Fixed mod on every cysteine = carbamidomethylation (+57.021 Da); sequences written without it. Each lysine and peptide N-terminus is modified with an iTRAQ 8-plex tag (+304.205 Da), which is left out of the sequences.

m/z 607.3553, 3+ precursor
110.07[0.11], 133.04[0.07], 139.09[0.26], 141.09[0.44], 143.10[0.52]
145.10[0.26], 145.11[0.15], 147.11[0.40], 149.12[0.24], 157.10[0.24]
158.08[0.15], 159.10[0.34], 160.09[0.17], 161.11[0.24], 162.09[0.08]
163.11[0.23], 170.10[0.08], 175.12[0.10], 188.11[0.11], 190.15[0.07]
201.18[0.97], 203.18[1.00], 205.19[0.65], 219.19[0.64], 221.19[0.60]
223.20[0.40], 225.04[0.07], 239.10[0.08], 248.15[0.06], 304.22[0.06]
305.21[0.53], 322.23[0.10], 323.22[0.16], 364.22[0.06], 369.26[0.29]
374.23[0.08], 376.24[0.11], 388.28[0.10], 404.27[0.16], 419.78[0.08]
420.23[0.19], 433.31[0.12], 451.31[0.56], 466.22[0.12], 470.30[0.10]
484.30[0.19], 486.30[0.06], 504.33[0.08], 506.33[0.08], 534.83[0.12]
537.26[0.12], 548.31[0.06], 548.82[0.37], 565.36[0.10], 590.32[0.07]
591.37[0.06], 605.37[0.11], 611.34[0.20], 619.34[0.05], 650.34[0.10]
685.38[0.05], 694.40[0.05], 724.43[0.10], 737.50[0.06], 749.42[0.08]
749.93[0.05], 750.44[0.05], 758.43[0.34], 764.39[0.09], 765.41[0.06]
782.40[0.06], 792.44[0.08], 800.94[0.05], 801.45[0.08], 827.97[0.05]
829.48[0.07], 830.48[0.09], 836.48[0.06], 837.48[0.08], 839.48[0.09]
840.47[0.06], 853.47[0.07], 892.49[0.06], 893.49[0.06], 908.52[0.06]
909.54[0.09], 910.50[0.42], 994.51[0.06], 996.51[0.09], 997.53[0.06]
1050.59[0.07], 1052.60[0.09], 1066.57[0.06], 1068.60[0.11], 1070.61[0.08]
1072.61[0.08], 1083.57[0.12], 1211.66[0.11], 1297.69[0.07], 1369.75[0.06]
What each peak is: [(451.31, "y1"), (611.34, "y2"), (724.43, "y3"), (853.47, "y4"), (369.26, "b1++"), (419.78, "b2++"), (484.30, "b3++"), (548.82, "b4++"), (605.37, "b5++"), (1369.75, "b6"), (685.38, "b6++"), (133.04, "imm. C(cam)"), (305.21, "cleaved tag")]
Possible sequences:
* KTEELCK: 90%
Modifications: only the fixed ones
Chemical formula: C58[13C]21H138N19[15N]3O23S
Precursor mass error: -11.0 ppm
Intensity explained: 16%
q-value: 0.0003
Residues whose order the peaks leave open: none

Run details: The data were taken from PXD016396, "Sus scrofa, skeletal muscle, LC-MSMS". Source species: Sus scrofa domesticus. Peptides were produced with trypsin as the protease. Data were collected with HCD fragmentation on Orbitrap Fusion.